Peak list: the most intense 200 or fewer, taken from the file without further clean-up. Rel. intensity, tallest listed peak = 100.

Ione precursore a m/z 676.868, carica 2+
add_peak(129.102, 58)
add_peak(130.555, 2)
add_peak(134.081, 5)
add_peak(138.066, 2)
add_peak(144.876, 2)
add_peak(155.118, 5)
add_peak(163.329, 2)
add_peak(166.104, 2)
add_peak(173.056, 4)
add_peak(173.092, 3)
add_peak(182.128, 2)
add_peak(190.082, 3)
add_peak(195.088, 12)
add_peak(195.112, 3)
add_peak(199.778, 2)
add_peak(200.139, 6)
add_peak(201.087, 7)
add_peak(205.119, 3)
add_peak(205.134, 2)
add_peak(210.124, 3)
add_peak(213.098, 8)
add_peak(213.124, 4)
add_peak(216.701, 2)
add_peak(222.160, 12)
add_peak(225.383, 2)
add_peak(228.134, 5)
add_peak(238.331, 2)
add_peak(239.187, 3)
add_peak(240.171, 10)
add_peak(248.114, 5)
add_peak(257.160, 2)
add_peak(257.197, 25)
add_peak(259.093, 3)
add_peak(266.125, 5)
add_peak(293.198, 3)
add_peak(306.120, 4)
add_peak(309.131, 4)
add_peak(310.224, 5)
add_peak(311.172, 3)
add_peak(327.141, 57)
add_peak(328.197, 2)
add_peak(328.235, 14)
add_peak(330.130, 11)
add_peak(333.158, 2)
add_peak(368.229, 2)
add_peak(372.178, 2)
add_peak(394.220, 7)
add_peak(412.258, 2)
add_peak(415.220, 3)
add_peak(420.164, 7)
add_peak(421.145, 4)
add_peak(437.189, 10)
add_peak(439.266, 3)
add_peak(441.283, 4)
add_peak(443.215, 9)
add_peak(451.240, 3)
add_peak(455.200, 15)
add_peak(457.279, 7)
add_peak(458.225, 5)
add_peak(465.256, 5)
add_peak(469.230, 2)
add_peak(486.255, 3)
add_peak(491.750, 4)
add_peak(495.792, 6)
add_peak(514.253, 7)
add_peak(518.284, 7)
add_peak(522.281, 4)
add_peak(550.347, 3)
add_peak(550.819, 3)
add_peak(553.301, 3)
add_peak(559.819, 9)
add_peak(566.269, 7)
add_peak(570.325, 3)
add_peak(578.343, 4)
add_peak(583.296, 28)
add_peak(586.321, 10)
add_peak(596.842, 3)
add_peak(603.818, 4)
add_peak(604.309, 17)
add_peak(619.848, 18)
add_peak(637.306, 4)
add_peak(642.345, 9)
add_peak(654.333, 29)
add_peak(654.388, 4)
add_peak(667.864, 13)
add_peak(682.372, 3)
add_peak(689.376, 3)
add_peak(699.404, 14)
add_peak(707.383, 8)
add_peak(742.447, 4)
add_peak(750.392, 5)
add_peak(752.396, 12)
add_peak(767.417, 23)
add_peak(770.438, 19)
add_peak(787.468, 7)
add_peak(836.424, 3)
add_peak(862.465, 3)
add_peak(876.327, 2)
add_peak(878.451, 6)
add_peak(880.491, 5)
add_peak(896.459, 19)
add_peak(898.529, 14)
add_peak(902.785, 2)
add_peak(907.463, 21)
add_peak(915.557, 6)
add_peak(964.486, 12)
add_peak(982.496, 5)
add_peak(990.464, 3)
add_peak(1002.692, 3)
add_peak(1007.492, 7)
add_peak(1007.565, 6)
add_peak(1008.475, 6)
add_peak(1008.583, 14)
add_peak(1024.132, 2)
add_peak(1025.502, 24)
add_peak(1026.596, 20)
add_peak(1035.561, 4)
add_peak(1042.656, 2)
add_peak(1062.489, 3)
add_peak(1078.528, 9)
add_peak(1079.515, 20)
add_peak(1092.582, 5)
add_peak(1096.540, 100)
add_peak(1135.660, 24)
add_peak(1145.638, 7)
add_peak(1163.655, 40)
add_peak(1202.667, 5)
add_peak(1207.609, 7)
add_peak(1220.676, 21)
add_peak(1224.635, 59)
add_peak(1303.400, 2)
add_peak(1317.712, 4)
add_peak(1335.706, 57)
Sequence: KKAEELAKQHGN
Posterior probability: 99%
Competing matches: nothing close
Modifications: none | Theoretical neutral mass: 1351.7208 Da | Share of listed intensity explained: 65% | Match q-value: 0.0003 | Precursor neutral mass: 1351.721 Da | Order not shown by the fragments: none
Matched peaks:
ion	m/z
y10	1096.540
y11	1224.635
y3	327.141
b10	1163.655
y6	654.333
y5	583.296
b2	257.197
y9	1025.502
a10	1135.660
y7	767.417
b11	1220.676
b9	1026.596
y10-NH3	1079.515
y8	896.459
b7	770.438
y11-NH3²⁺	604.309
y4	455.200
b8	898.529
b3	328.235
b9-H2O	1008.583
b6	699.404
parent-H2O²⁺	667.864
internal HG	195.088
internal AEE	330.130
y4-H2O	437.189
b2-NH3	240.171
b5	586.321
internal AEEL	443.215
y10-H2O	1078.528
internal AE	201.087
b4	457.279
y5-NH3	566.269
b10-H2O	1145.638
y9-H2O	1007.492
internal KQH	394.220
y11-NH3	1207.609
internal KA	200.139
y8-H2O	878.451
y9-NH3	1008.475
internal AKQH	465.256
internal KAEE	458.225
b3-H2O	310.224
internal QH	266.125
y7-NH3	750.392
b11-H2O	1202.667
a7	742.447
y3-H2O	309.131
y6-NH3	637.306
y2-NH3	173.056
y11-H2O²⁺	603.818
internal LAKQ	441.283
internal EE	259.093
b2-H2O	239.187
y2	190.082
internal KQHG	451.240
internal AE-CO	173.092
b6-NH3	682.372
b4-H2O	439.266
internal AKQ	328.197
internal EEL	372.178
internal KQ	257.160

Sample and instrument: Taxonomy: Caenorhabditis elegans. Recorded for this sample: strain: syp-4::ha(ie29); gfp::cosa-1(meIs8); genotype: HA-tagged SYP-4, GFP-tagged COSA-1; material: meiotic nuclei from germline; time: young adult (48 hours after L1); medium: peptone-enriched nematode growth medium with E. coli OP50; treatment: bait: anti-HA antibody (SYP-4::HA); extract: anti-HA immunoprecipitation, in-gel digestion. Protein digestion was performed with chymotrypsin.